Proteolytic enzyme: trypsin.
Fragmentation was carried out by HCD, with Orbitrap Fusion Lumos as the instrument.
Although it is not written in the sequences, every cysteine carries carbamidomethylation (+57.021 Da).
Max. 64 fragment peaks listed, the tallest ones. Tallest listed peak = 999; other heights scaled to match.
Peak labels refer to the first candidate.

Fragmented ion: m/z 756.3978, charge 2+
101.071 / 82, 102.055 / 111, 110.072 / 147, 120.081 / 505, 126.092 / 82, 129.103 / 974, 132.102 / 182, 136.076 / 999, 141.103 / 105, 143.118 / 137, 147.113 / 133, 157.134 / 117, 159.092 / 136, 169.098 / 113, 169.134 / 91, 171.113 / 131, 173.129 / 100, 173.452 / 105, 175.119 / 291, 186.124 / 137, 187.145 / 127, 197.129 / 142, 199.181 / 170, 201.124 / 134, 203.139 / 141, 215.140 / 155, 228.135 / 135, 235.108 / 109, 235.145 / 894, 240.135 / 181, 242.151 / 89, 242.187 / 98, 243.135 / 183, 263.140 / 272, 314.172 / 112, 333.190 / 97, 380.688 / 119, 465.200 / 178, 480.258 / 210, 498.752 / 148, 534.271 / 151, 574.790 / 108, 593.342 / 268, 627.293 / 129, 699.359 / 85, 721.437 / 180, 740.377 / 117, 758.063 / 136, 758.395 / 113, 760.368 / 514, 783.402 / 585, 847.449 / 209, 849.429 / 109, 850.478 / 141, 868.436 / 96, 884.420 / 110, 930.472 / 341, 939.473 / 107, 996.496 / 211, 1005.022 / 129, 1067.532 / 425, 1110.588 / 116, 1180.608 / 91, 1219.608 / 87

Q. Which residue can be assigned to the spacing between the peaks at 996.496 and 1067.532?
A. Between the peaks lies a gap of 71.036, matching alanine (A), for which the residue mass is 71.037.

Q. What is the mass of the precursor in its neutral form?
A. 1510.781 Da [(m/z − 1.00728) × 2].

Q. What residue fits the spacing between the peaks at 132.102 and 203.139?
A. Measured gap 71.037 versus residue mass 71.037: a match to alanine (A).

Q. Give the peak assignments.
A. y1+ +L (132.102); y2+ +A (203.139); b6+ (627.293); b7+ +L (740.377); b9+ +GA (868.436); b10+ +A (939.473); b11+ +G (996.496); b11++ (498.752); b12+ +A (1067.532); b12++ (534.271); b13+ +I (1180.608); y3-H2O+ (314.172); imm(E) (102.055); imm(H) (110.072)

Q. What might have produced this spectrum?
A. SMTGHLLGAAGAIEAL
Chance of being right: 0.99

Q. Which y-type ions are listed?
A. y1 and y2.